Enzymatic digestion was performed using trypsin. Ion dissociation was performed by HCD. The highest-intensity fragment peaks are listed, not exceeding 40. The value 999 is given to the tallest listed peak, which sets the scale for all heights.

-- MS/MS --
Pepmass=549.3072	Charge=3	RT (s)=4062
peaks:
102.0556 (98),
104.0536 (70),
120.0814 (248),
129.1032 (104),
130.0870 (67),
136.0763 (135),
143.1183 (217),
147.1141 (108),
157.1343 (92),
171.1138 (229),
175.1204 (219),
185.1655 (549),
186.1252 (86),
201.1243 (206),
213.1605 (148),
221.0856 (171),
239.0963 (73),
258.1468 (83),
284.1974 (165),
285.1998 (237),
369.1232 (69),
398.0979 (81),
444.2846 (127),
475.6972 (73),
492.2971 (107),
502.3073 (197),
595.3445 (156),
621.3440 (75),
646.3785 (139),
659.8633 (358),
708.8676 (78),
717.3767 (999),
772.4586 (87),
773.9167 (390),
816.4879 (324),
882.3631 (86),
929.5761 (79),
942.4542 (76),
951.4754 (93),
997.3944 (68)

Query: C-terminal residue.
R, that is, arginine.

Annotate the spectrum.
102.0556: imm(E)
120.0814: imm(F)
143.1183: int IG-28
171.1138: int IG
175.1204: y1
185.1655: a2
213.1605: b2
492.2971: y4
502.3073: y8^2+
595.3445: y10^2+
621.3440: y5
659.8633: y11^2+
708.8676: y12-17^2+
717.3767: y12^2+
773.9167: y13^2+

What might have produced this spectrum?
VLDEADRLLEIGFR, confident, 99%

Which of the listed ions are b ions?
b2.

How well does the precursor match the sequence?
m/z (calc) = 549.3018; error = +9.9 ppm.